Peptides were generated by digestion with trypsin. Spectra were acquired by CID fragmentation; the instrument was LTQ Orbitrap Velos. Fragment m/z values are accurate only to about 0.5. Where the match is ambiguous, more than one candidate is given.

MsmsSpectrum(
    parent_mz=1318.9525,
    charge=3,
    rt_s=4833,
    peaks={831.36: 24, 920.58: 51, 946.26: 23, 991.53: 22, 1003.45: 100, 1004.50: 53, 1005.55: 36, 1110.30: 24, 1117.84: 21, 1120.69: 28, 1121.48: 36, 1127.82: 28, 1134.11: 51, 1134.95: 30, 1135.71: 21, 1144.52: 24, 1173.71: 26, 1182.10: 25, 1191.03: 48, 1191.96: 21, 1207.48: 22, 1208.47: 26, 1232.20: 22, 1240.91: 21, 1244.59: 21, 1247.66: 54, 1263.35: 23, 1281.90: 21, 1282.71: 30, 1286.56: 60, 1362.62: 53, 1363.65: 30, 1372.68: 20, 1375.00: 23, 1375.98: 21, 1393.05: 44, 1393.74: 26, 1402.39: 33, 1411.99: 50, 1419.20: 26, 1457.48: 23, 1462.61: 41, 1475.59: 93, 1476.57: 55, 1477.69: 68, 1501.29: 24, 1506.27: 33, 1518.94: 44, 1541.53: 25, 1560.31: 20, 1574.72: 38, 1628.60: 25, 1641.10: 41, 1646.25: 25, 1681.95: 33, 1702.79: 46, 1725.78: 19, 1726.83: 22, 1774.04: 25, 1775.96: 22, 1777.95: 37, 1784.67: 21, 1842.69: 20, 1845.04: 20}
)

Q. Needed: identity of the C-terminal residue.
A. Arginine, R.

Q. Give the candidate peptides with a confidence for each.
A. DFDSERGLSISGEGGAFEQQAAGAVLDLMGDEAQNLTR
Assignment confidence: 99%

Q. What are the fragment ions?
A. y7 at 831.36; b8 at 920.58; y8 at 946.26; y9 at 1003.45; y9 13C at 1004.50; b10 at 1120.69; y33+++ at 1121.48; b24-H2O++ at 1182.10; b24++ at 1191.03; b11 at 1207.48; b25++ at 1240.91; y11 at 1247.66; y25++ at 1281.90; y12 at 1362.62; y12 13C at 1363.65; y27++ at 1375.00; b13 at 1393.74; y13 at 1475.59; y13 13C at 1476.57; y14 at 1574.72; y16 at 1702.79; b17 at 1725.78; b34++ at 1726.83; y17 at 1774.04; y18 at 1845.04